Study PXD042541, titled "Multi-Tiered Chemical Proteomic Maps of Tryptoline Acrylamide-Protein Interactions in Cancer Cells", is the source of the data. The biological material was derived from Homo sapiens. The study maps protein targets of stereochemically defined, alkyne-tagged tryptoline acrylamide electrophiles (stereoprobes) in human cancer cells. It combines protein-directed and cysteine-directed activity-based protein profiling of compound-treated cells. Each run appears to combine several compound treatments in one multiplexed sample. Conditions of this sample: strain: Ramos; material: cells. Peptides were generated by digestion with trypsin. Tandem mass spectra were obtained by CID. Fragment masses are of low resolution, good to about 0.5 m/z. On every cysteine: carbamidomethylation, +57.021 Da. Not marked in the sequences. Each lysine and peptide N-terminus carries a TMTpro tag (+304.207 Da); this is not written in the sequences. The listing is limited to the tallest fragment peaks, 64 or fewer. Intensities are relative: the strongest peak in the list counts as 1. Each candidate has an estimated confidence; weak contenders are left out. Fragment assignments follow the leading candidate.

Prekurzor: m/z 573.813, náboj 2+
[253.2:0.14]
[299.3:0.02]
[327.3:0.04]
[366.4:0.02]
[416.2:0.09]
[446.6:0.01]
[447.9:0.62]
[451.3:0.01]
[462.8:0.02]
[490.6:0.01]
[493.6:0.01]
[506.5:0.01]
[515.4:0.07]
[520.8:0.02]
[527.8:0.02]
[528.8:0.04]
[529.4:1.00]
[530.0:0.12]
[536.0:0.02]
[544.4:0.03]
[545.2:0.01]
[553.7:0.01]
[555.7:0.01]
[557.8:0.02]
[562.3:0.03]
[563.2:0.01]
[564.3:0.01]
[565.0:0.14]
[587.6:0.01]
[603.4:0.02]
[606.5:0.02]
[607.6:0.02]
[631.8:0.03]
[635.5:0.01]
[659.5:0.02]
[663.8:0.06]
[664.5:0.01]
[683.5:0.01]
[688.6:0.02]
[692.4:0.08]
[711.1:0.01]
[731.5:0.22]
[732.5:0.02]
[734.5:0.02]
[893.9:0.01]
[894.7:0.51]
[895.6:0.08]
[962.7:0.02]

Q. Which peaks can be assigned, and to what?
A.
mz,ion
253.2,y2
416.2,y3
544.4,y4
565.0,precursor-H2O^2+
731.5,b4
732.5,b4 isotope
894.7,b5
895.6,b5 isotope

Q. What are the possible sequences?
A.
- ANLQYYA 90%

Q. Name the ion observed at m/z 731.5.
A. m/z 731.5, ion b4, the first 4 residues (ANLQ), charge 1+.

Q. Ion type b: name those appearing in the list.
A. b4 and b5.